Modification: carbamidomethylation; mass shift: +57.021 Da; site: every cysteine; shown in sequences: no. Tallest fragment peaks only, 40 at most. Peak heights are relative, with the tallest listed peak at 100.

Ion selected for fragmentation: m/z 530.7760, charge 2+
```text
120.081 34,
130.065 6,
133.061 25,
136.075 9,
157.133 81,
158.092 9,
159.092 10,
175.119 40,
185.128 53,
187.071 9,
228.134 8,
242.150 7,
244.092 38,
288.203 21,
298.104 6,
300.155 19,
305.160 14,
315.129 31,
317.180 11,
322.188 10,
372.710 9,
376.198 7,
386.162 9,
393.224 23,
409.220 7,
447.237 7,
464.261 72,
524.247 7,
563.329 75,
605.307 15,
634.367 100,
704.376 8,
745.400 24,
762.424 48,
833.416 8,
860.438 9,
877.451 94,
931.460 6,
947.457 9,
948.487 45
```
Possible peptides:
- INEVAMDLR (confidence 0.90)
Mods: none | Error: -0.8 ppm | Cleavages seen: 6 of 8 | Taxon: Cupriavidus metallidurans | Residues whose order the peaks leave open: A5-D7
Assignments:
| m/z | ion |
|---|---|
| 158.092 | y1-17 |
| 175.119 | y1 |
| 228.134 | b2 |
| 288.203 | y2 |
| 605.307 | y5 |
| 704.376 | y6 |
| 833.416 | y7 |
| 947.457 | y8 |
Likely interfering peptide: LADQAVAAFR, charge 2, m/z 531.29; its peaks: b2 185.128, b3 300.155, y2 322.188, y3 393.224, y4 464.261, y5 563.329, y6 634.367, y7 762.424, y8 877.451, y9 948.487

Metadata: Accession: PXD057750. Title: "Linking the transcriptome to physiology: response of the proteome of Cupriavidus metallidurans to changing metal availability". The biological material was derived from Cupriavidus metallidurans CH34. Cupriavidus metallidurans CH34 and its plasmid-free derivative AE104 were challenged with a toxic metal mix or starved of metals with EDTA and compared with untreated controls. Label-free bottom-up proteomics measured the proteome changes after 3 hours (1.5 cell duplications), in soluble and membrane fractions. Sample conditions: medium: Tris-buffered mineral salt medium with sodium gluconate. Proteolysis: trypsin. How were the spectra acquired? On Orbitrap Exploris 480, using HCD.